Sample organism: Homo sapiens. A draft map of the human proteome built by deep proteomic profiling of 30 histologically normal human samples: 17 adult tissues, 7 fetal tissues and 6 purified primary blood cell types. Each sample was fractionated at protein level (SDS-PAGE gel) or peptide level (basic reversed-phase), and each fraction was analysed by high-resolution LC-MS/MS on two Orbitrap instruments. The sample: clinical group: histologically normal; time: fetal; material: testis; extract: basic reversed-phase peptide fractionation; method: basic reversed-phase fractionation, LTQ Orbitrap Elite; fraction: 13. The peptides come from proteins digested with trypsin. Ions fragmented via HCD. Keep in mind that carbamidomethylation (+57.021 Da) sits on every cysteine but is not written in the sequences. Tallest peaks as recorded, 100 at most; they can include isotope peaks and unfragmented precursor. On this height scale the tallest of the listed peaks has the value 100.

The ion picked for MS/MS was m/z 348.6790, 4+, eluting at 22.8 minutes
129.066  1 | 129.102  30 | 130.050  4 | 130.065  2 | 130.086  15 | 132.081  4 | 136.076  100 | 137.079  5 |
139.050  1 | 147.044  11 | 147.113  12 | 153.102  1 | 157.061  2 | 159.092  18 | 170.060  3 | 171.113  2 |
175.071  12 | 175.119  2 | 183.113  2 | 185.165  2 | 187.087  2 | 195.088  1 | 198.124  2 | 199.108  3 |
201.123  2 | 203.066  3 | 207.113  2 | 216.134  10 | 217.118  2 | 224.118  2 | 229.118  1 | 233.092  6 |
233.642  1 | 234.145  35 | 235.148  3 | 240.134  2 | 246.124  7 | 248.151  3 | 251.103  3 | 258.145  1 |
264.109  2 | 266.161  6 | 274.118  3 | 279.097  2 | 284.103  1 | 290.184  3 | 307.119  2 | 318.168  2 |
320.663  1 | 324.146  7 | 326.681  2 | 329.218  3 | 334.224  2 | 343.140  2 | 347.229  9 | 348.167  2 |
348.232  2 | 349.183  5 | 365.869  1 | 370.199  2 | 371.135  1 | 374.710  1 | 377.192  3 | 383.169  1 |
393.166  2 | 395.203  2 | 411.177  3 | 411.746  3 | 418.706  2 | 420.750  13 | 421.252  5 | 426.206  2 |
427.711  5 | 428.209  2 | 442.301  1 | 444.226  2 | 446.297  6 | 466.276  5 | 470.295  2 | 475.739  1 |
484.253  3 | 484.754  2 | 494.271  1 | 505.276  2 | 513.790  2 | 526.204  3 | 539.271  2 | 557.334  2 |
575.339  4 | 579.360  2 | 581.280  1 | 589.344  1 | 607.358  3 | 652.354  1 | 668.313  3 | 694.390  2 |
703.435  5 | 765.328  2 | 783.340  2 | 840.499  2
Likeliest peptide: YDSWHKEVLSK
Match confidence: very strong
Modifications: none; Molecular formula: C64H94N16O19; Calculated monoisotopic mass: 1390.6881 Da; Precursor mass error: -0.9 ppm; Explained intensity: 72%; Species: Homo sapiens
Explained peaks: 147.113 = y1, 234.145 = y2, 446.297 = y4, 575.339 = y5, 703.435 = y6, 840.499 = y7, 420.750 = y7^2, 513.790 = y8^2, 279.097 = b2, 129.102 = y1-H2O, 130.086 = y1-NH3, 216.134 = y2-H2O, 217.118 = y2-NH3, 329.218 = y3-H2O, 557.334 = y5-H2O, 411.746 = y7-H2O^2, 505.276 = y8-NH3^2, 251.103 = a2, 175.071 = int. DS-CO, 183.113 = int. LS-H2O, 201.123 = int. LS, 203.066 = int. DS, 229.118 = int. EV, 240.134 = int. KE-H2O, 246.124 = int. SW-CO, 258.145 = int. KE, 266.161 = int. HK, 274.118 = int. SW, 324.146 = int. WH, 377.192 = int. HKE-H2O, 393.166 = int. SWH-H2O, 395.203 = int. HKE, 411.177 = int. SWH, 470.295 = int. KEVL, 494.271 = int. HKEV, 526.204 = int. DSWH, 539.271 = int. SWHK, 581.280 = int. WHKE, 136.076 = imm(Y), 159.092 = imm(W), 137.079 = imm(Y) 13C, 235.148 = y2 13C, 421.252 = y7^2 13C